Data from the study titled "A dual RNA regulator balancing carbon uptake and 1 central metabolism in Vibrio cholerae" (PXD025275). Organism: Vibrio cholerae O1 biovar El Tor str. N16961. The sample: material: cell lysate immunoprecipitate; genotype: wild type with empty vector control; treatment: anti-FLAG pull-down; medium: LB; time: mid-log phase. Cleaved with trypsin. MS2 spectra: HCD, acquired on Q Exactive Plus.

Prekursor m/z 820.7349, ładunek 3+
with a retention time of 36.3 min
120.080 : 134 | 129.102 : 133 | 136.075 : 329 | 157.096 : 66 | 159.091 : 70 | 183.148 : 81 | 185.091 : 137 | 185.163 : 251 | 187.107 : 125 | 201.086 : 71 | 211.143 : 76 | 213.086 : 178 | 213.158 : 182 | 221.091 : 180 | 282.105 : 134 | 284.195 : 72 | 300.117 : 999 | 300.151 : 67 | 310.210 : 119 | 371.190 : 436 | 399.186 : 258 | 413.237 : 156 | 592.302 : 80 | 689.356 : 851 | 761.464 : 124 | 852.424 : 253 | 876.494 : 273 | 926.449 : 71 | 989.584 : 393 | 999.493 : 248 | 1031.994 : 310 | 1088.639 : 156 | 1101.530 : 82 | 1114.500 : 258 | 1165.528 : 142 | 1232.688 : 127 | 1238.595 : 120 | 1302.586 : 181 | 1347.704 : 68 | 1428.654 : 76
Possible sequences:
1) SPDVPIVFMTAHGSIDTAVEAM(ox)R: 0.60
Measured neutral mass: 2459.183 Da
Annotation: 300.117 b3, 371.190 a4, 399.186 b4, 1302.586 y12, 1165.528 y11, 185.091 b2, 120.080 imm F, 282.105 b3-H2O, 310.210 internal-VPI, 926.449 y17++, 157.096 a2